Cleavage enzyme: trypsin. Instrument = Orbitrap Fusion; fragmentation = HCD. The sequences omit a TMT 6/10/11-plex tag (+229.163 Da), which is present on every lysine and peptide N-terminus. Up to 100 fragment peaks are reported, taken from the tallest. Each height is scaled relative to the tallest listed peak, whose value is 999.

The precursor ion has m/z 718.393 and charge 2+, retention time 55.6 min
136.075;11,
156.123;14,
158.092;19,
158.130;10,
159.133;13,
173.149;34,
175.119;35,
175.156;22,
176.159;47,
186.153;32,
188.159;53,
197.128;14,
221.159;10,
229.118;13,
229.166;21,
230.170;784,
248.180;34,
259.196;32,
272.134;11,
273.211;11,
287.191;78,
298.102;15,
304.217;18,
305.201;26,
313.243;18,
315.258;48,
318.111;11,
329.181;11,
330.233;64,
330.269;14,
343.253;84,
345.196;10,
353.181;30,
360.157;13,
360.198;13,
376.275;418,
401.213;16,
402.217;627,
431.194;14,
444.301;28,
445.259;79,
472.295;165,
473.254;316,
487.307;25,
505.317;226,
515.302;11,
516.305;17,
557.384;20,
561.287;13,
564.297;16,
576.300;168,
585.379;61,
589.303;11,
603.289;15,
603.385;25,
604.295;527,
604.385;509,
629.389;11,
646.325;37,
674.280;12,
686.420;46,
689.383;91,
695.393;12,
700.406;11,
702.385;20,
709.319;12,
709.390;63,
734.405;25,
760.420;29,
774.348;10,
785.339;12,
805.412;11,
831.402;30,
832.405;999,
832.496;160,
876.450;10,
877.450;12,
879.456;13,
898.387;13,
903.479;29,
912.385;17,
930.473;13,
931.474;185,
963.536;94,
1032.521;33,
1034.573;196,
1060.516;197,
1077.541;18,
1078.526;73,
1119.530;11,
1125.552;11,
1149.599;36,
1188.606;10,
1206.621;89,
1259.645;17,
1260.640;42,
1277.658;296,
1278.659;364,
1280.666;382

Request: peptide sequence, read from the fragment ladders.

Converting the precursor at m/z 718.393 (2+) to neutral mass gives 1434.771 Da.

y series, read from the C-terminus, beginning at water plus a proton (19.018):
y1 376.275: +357.257 = K(+229.16)
y2 505.317: +129.042 = E
y3 604.385: +99.068 = V
y5 832.496: +228.111 = possibly D + L/I, or E + V, or M + P (order not shown)
y6 963.536: +131.040 = M
y7 1034.573: +71.037 = A
y8 1149.599: +115.026 = D
Step from the last y ion to MH+: 286.18 = G with the terminal +229.16

b series | from N-terminus | start H+ (1.007):
b1 287.191: +286.184 = G with the terminal +229.16
b2 402.217: +115.026 = D
b3 473.254: +71.037 = A
b4 604.295: +131.041 = M
b6 832.405: +228.110 = possibly D + L/I, or E + V, or M + P (order not shown)
b7 931.474: +99.069 = V
b8 1060.516: +129.042 = E
From the last b ion to the whole peptide (MH+, less water): 357.25 = K(+229.16)

Partial sequence: GDAM{228.110}VEK.

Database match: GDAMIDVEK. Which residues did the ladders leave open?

ID accounts for the 228.110 gap (calc. 228.111).
Total: 1434.779 Da calculated, 1434.771 Da from the precursor.

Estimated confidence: almost certain, 99%
Ion assignments: ID internal 229.118, tag ion 230.170, a1 259.196, b1 287.191, DAM internal 318.111, MID internal 360.157, y1 376.275, b2 402.217, DAMI internal 431.194, a3 445.259, b3 473.254, y2-H2O 487.307, y2 505.317, a4 576.300, b4 604.295, y3 604.385, y4-NH3 702.385, precursor-H2O++ 709.390, b6 832.405, y5 832.496, a7 903.479, b7 931.474, y6 963.536, a8 1032.521, y7 1034.573, b8 1060.516, y8 1149.599